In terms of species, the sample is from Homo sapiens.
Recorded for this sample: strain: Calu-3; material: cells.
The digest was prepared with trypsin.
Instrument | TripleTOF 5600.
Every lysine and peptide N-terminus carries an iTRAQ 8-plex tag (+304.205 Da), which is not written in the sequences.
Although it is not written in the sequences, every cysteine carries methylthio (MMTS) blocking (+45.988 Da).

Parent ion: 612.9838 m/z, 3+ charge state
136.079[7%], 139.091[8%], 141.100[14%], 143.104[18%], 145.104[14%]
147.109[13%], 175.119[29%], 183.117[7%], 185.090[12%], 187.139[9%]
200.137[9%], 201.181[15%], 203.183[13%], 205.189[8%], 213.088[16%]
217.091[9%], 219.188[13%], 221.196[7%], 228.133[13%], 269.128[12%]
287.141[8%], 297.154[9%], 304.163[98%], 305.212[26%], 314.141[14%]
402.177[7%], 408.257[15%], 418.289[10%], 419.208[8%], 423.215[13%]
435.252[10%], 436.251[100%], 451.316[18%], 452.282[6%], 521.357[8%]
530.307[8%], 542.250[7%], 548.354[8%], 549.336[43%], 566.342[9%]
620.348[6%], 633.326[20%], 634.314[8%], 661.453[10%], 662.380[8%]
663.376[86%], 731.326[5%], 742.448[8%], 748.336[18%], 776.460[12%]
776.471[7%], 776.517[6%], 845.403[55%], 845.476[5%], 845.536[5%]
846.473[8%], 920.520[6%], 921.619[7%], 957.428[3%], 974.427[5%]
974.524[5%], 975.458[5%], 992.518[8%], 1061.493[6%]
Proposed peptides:
1. MINLSEPDTIDER (prob. 0.99)
Chemical formula: C70[13C]7H129N20[15N]O28S; Calculated mass: 1835.9242 Da; Mass error: +2.9 ppm; Bonds covered: 10 of 12; Source protein: Plastin-1 (PLS1, Q14651); Residues: 168-180; Precursor neutral mass: 1835.930 Da; Residues whose order the peaks leave open: T9-D11
Interpreted peaks: 175.119 is y1; 304.163 is y2; 633.326 is y5; 748.336 is y6; 845.403 is y7; 974.427 is y8; 1061.493 is y9; 436.251 is b1; 549.336 is b2; 663.376 is b3; 776.460 is b4; 731.326 is y6-NH3; 957.428 is y8-NH3; 845.476 is b5-H2O; 846.473 is b5-NH3; 974.524 is b6-H2O; 408.257 is a1; 185.090 is internal-PD-CO; 200.137 is internal-IN-CO; 213.088 is internal-PD; 228.133 is internal-IN; 305.212 is intact tag